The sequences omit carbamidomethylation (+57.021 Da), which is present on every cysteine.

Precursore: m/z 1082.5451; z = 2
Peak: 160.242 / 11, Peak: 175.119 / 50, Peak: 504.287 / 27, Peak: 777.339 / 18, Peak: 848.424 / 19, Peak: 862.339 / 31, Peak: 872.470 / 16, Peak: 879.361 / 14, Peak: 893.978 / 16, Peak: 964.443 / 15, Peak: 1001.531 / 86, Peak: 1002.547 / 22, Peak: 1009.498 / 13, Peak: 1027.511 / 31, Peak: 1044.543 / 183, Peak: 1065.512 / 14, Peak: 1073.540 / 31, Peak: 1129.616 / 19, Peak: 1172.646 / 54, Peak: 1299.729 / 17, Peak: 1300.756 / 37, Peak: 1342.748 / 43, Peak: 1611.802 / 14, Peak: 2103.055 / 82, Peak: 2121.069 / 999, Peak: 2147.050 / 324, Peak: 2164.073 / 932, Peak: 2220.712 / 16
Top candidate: FTENCGIGIKPVSQEGTK(carb)R
Reliability: very weak
Annotation:
Peak: 160.242 / 11 "unknown", Peak: 175.119 / 50 "y1", Peak: 504.287 / 27 "y4", Peak: 777.339 / 18 "unknown", Peak: 848.424 / 19 "y7", Peak: 862.339 / 31 "b8-NH3", Peak: 872.470 / 16 "unknown", Peak: 879.361 / 14 "b8", Peak: 893.978 / 16 "y16++", Peak: 964.443 / 15 "unknown", Peak: 1001.531 / 86 "unknown", Peak: 1002.547 / 22 "unknown", Peak: 1009.498 / 13 "unknown", Peak: 1027.511 / 31 "y9-NH3", Peak: 1044.543 / 183 "y9", Peak: 1065.512 / 14 "unknown", Peak: 1073.540 / 31 "precursor-H2O++", Peak: 1129.616 / 19 "unknown", Peak: 1172.646 / 54 "y10", Peak: 1299.729 / 17 "unknown", Peak: 1300.756 / 37 "unknown", Peak: 1342.748 / 43 "y12", Peak: 1611.802 / 14 "unknown", Peak: 2103.055 / 82 "unknown", Peak: 2121.069 / 999 "unknown", Peak: 2147.050 / 324 "unknown", Peak: 2164.073 / 932 "precursor", Peak: 2220.712 / 16 "unknown"

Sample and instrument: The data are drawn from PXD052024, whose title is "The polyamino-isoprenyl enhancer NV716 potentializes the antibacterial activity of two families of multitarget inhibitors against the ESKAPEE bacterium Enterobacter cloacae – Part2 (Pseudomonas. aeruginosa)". The material is from Pseudomonas aeruginosa BWHPSA046. Recorded for this sample: strain: PAO1; material: total cell lysate; extract: streptavidin enrichment of desthiobiotin-clicked proteins. Proteins were cut into peptides with trypsin. Mass spectrometer used: Q Exactive Plus. Multiply charged fragments may be listed at their singly charged m/z, since the data were charge-deconvoluted.